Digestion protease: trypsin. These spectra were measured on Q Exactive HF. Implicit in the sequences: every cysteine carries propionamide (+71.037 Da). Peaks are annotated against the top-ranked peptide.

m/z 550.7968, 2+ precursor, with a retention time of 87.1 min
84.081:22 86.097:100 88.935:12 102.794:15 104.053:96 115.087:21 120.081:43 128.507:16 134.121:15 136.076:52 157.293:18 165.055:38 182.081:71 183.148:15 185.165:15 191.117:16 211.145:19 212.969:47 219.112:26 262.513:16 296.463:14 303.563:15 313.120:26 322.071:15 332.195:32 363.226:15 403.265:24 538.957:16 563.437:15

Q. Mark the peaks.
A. immonium L/I (86.10), immonium M (104.05), y1 (182.08), immonium Y (136.08), immonium F (120.08), b3 (332.20), y2 (313.12), b2 (219.11), int(PL) (211.15), a2 (191.12), int(PL-CO) (183.15)

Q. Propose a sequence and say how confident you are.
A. FALVFPLMY
Estimated confidence: high, 95%

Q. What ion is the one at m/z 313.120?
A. m/z 313.120, ion y2, the last 2 residues (MY), charge 1+.

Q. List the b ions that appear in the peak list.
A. b2 and b3.

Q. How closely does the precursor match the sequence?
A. The theoretical m/z is 550.7961, which gives an error of +1.3 ppm.

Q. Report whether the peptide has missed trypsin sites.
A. None present.